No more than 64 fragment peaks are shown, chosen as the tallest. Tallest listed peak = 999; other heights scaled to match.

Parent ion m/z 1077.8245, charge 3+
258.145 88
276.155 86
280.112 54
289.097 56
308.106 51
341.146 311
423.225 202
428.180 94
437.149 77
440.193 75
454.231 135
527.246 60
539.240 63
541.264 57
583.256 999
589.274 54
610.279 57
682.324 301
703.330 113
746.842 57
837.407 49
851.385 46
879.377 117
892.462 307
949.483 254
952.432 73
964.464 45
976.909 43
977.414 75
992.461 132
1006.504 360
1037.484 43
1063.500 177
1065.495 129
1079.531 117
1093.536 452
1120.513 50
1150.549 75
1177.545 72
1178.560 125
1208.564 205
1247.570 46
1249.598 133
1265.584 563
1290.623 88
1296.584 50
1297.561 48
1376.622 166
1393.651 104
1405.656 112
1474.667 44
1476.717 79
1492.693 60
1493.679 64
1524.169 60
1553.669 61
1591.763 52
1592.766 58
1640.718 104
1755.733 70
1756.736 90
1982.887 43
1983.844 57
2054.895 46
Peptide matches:
  VSPNELC(+57.02)AGHLAGGIDSC(+57.02)QGDSGGPLVC(+57.02)FEK [high]
PTMs: carbamidomethylation on C7, carbamidomethylation on C18 and carbamidomethylation on C28 | Share of listed intensity explained: 74% | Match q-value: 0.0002 | Observed mass: 3230.452 Da
Peak assignments:
583.256,y4
1265.584,y12
1093.536,y10
1006.504,y9
341.146,internal-PNE
892.462,y7
682.324,y5
949.483,y8
1208.564,y11
423.225,y3
1376.622,y13-NH3
454.231,internal-PNEL
1249.598,b12
1065.495,b10
1178.560,b11
1640.718,y15
1393.651,y13
428.180,internal-SPNE
1756.736,y16 iso1
258.145,y2-H2O
276.155,y2
1476.717,b15
437.149,internal-C(+57.02)FE
1755.733,y16
1553.669,y14
527.246,b5
1592.766,b16 iso1
289.097,internal-C(+57.02)Q
280.112,internal-C(+57.02)F-CO
1591.763,b16
308.106,internal-C(+57.02)F
1296.584,y25(2+)
1247.570,y12-H2O
1474.667,y28(2+)
1037.484,a10
1982.887,y19

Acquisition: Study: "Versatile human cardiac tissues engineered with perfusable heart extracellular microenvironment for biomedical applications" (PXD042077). Biological source: Sus scrofa domesticus. Enzyme: trypsin. The instrument in this experiment was Q Exactive HF; ions were fragmented by HCD.